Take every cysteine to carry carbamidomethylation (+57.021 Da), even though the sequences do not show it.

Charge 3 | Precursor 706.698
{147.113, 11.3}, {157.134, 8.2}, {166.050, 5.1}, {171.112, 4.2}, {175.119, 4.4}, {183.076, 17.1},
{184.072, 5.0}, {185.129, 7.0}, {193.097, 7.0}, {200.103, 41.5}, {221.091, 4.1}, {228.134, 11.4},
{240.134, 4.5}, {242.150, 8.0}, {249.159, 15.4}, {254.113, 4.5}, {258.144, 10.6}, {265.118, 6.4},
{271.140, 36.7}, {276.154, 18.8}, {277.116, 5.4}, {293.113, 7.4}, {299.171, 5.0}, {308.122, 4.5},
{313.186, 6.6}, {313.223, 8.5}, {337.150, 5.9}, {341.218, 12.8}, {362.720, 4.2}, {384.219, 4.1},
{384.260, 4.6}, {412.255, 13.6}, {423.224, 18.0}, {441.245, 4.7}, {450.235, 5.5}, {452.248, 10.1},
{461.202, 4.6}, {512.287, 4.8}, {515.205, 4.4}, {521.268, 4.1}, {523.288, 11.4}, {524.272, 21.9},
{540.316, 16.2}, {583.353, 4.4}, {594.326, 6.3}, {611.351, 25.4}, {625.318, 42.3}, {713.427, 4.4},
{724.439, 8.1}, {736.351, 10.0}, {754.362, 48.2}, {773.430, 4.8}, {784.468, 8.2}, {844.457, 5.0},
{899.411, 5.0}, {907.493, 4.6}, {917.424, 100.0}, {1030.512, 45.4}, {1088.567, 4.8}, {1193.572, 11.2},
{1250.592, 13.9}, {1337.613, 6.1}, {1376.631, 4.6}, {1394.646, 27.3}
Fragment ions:
147.11  y1+ +K
276.15  y2+ +E
423.22  y3+ +F
524.27  y4+ +T
625.32  y5+ +T
754.36  y6+ +E
917.42  y7+ +Y
1030.51  y8+ +L
1193.57  y9+ +Y
1250.59  y10+ +G
1337.61  y11+ +S
1394.65  y12+ +G
200.10  b2+ +AQ
271.14  b3+ +A
441.25  b5+ +LG
540.32  b6+ +V
611.35  b7+ +A
724.44  b8+ +I
1088.57  b12+
258.14  y2-H2O+
736.35  y6-H2O+
899.41  y7-H2O+
1376.63  y12-H2O+
183.08  b2-NH3+
254.11  b3-NH3+
523.29  b6-NH3+
594.33  b7-NH3+
907.49  b11-H2O+
583.35  a7+
157.13  int. AL-CO
171.11  int. LG
185.13  int. AL
193.10  int. GY-CO
221.09  int. GY
228.13  int. GVA
242.15  int. ALG
265.12  int. YE-CO
277.12  int. FE
293.11  int. YE
308.12  int. SGY
313.19  int. QAL
341.22  int. ALGV
Top candidate: AQALGVAIGSGYLYETTFEK - 99%
Modified residues: none
Chemical formula: C97H148N22O31
Theoretical neutral mass: 2117.0681 Da
Explained intensity: 83%
Bonds covered: 17 of 19
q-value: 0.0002
Measured neutral mass: 2117.072 Da

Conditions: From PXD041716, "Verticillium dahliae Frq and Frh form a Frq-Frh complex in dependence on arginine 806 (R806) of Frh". Sample from Verticillium dahliae JR2. Experimental condition: strain: JR2; material: mycelium; medium: simulated xylem medium; time: 2 days; extract: GFP pull-down eluate. Peptides were generated by digestion with trypsin. Mass spectrometer: Q Exactive HF. Charge deconvolution was applied to those fragments whose charge was readable.